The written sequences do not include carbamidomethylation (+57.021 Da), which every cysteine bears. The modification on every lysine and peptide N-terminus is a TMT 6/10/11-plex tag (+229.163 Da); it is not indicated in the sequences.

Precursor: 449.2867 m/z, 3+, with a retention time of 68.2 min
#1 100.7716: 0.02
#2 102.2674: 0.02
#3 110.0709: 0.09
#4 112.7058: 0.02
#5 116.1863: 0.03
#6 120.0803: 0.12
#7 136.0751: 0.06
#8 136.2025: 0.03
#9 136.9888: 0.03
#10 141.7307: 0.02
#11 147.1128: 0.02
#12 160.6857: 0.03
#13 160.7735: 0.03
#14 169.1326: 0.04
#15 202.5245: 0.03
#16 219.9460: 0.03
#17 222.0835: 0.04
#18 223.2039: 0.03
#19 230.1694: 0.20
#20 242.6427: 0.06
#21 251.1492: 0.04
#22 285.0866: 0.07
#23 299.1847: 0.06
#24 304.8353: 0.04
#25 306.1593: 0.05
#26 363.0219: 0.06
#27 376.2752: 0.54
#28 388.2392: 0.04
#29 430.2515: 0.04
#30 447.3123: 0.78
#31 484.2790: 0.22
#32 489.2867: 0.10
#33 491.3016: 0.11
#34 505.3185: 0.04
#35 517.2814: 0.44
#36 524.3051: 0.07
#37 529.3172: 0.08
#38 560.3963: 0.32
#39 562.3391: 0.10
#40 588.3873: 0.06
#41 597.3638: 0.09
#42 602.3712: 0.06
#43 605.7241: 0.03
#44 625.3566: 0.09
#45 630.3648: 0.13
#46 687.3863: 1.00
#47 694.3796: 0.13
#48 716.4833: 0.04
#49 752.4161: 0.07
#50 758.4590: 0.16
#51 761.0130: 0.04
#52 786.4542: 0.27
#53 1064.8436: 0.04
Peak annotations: 230.1694: intact tag | 376.2752: y1 | 388.2392: b2 | 447.3123: y2 | 489.2867: a3 | 517.2814: b3 | 560.3963: y3 | 602.3712: a4 | 630.3648: b4 | 687.3863: b5 | 716.4833: y5 | 758.4590: a6 | 786.4542: b6
Proposed sequence: GTEIGVLAK
Match confidence: almost certain, 99%
Chemical formula: C55[13C]8H110N12[15N]2O17; Theoretical neutral mass: 1344.8382 Da; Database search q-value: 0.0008; Source protein: GTP:AMP phosphotransferase AK3, mitochondrial (AK3, A0ABI7WSE2); Species: Felis catus; Measured neutral mass: 1344.838 Da; Residues whose order the peaks leave open: G1-T2

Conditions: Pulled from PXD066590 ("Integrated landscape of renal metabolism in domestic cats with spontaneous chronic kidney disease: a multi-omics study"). Sample species: Felis catus. Experimental condition: material: kidney medulla. Peptides were generated by digestion with trypsin. Instrument | Orbitrap Fusion Lumos.